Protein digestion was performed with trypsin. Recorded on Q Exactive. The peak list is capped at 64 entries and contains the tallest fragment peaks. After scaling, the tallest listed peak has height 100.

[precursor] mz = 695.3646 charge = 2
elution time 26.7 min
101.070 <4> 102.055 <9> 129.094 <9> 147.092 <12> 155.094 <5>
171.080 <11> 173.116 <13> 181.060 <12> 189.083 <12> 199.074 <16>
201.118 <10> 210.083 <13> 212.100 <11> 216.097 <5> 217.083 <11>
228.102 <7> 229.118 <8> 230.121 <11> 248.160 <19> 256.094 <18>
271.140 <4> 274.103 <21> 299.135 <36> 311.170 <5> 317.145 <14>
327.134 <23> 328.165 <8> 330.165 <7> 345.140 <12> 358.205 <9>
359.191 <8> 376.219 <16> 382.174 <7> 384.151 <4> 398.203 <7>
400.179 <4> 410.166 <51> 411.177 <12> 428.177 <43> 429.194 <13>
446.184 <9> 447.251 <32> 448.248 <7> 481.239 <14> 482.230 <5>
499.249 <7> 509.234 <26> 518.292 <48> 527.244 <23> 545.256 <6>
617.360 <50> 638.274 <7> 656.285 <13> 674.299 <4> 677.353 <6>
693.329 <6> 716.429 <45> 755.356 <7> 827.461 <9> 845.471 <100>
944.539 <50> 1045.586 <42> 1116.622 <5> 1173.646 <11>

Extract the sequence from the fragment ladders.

The precursor's neutral mass is 1388.715 Da, given m/z 695.3646 and charge 2+.

For the y series, read from the C-terminus and start from water plus a proton (19.018):
y2 248.160: +229.142 = a gap that may be K + T (this step gives no order)
y3 376.219: +128.059 = Q
y4 447.251: +71.032 = A
y5 518.292: +71.041 = A
y6 617.360: +99.068 = V
y7 716.429: +99.069 = V
y8 845.471: +129.042 = E
y9 944.539: +99.068 = V
y10 1045.586: +101.047 = T
y11 1116.622: +71.036 = A
y12 1173.646: +57.024 = G
Gap between the last y ion and the whole peptide (MH+): 216.08 = a gap that may be D + T, or E + S (this step gives no order)

Here is the b series, read from the N-terminus and starting from a proton (1.007):
b2 217.083: +216.076 = a gap that may be D + T, or E + S (this step gives no order)
b3 274.103: +57.020 = G
b4 345.140: +71.037 = A
b5 446.184: +101.044 = T
b6 545.256: +99.072 = V
b7 674.299: +129.043 = E

What the steps support is <gap 216.076>GATVEVVAAQ<gap 229.142>; they leave the rest open.

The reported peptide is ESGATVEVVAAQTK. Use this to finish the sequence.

- ES: calculated 216.075, observed 216.076
- TK: calculated 229.143, observed 229.142
Calculated mass 1388.715 Da; observed 1388.715 Da.

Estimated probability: 0.99
Peak identities:
imm Q	101.070
a1+	102.055
b2-H2O+	199.074
int(SGA)	216.097
b2+	217.083
int(VE)	229.118
y2+	248.160
b3-H2O+	256.094
int(AAQ)	271.140
b3+	274.103
a4+	317.145
int(TVE)	330.165
b4+	345.140
y3-H2O+	358.205
y3-NH3+	359.191
y3+	376.219
b5-H2O+	428.177
b5+	446.184
y4+	447.251
y5+	518.292
b6-H2O+	527.244
b6+	545.256
y6+	617.360
b7-H2O+	656.285
b7+	674.299
y7+	716.429
b8-H2O+	755.356
y8-H2O+	827.461
y8+	845.471
y9+	944.539
y10+	1045.586
y11+	1116.622
y12+	1173.646